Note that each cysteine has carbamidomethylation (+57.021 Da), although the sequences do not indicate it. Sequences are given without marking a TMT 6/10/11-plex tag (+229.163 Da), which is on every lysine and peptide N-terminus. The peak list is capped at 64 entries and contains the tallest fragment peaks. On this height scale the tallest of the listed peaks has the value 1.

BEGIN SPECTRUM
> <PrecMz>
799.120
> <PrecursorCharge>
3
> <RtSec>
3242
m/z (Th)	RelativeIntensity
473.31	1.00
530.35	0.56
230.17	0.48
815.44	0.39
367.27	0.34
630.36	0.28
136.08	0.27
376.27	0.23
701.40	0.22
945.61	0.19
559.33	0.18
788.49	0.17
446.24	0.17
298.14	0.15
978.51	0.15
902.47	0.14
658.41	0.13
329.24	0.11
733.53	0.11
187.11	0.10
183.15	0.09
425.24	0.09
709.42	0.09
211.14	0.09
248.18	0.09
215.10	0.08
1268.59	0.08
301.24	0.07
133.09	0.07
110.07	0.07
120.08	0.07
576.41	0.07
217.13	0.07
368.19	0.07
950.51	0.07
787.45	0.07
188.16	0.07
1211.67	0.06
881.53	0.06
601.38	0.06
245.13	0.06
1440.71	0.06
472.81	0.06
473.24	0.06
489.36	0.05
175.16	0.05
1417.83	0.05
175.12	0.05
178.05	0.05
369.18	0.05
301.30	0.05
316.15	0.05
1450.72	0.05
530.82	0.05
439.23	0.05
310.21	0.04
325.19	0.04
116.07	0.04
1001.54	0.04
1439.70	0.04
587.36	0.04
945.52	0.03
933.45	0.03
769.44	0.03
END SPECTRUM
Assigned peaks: immonium F (120.08); immonium Y (136.08); int PF-CO (217.13); intact tag (230.17); int PF (245.13); y2++ (367.27); y1 (376.27); b2 (446.24); int PFID (473.24); y4++ (473.31); y5++ (530.82); b3 (559.33); y6++ (587.36); b4 (630.36); b5 (701.40); y8++ (709.42); y2 (733.53); b6 (815.44); y4 (945.61); a7 (950.51); b7 (978.51); b14-H2O++ (1001.54); b11 (1450.72)
Top hit: SELAANYPFIDPDKK
Conf.: 99%
PTMs: only the fixed ones
Share of listed intensity explained: 57%
Bonds covered: 11 of 14

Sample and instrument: Protease for the digest: trypsin.